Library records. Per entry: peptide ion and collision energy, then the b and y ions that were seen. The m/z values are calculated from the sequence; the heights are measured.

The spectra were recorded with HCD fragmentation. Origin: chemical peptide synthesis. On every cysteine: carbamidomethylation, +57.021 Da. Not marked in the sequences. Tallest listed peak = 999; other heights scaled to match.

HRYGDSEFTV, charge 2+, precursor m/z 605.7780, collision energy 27
110.071=30 (Imm-H)
118.086=70 (y1)
219.134=529 (y2)
294.167=90 (b2)
366.202=60 (y3)
423.180=400 (b7(2+))
496.715=879 (b8(2+))
547.239=999 (b9(2+))
629.279=140 (b5)
716.311=50 (b6)
845.354=579 (b7)
917.389=40 (y8)
992.422=819 (b8)
1073.490=40 (y9)
1093.470=120 (b9)

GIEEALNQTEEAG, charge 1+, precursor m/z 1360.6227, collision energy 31
171.113=140 (b2)
300.155=280 (b3)
429.198=470 (b4)
500.235=999 (b5)
506.209=180 (y5)
613.319=689 (b6)
634.268=180 (y6)
727.362=240 (b7)
855.421=460 (b8)
956.468=210 (b9)
1085.511=170 (b10)

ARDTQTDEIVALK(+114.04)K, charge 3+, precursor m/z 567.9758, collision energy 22
147.113=70 (y1)
286.643=20 (b5(2+))
336.724=230 (y5(2+))
337.167=20 (b6(2+))
389.251=130 (y2)
393.266=90 (y6(2+))
394.680=90 (b7(2+))
444.220=20 (b4)
457.787=40 (y7(2+))
459.202=410 (b8(2+))
502.335=360 (y3)
515.301=20 (y8(2+))
515.744=320 (b9(2+))
565.278=270 (b10(2+))
572.279=130 (b5)
573.372=899 (y4)
600.796=120 (b11(2+))
657.338=20 (b12(2+))
672.440=999 (y5)
673.326=70 (b6)
778.407=60 (b13(2+))
785.524=160 (y6)
788.353=140 (b7)
914.567=70 (y7)
917.396=819 (b8)
1029.594=40 (y8)
1030.480=430 (b9)

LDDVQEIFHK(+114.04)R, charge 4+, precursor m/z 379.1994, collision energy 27
175.119=320 (y1)
229.118=420 (b2)
272.161=50 (y5(3+))
277.662=450 (y3(2+))
344.145=999 (b3)
351.196=739 (y4(2+))
407.738=539 (y5(2+))
417.257=539 (y2)
443.214=270 (b4)
472.259=579 (y6(2+))
536.288=160 (y7(2+))
554.316=839 (y3)
585.823=120 (y8(2+))
701.384=659 (y4)
814.468=70 (y5)

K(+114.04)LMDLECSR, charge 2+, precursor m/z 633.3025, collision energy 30
175.119=30 (y1)
262.151=30 (y2)
356.229=120 (b2)
422.182=90 (y3)
487.270=110 (b3)
551.224=120 (y4)
602.297=30 (b4)
664.308=180 (y5)
715.381=20 (b5)
779.335=330 (y6)
844.423=20 (b6)
910.376=999 (y7)
1023.460=260 (y8)

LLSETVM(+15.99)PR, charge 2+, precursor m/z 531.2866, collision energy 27
227.175=410 (b2)
272.172=80 (y2)
314.207=60 (b3)
418.203=30 (y7(2+))
419.207=70 (y3)
443.250=10 (b4)
474.745=30 (y8(2+))
518.276=110 (y4)
619.323=220 (y5)
748.366=120 (y6)
835.398=999 (y7)
948.482=60 (y8)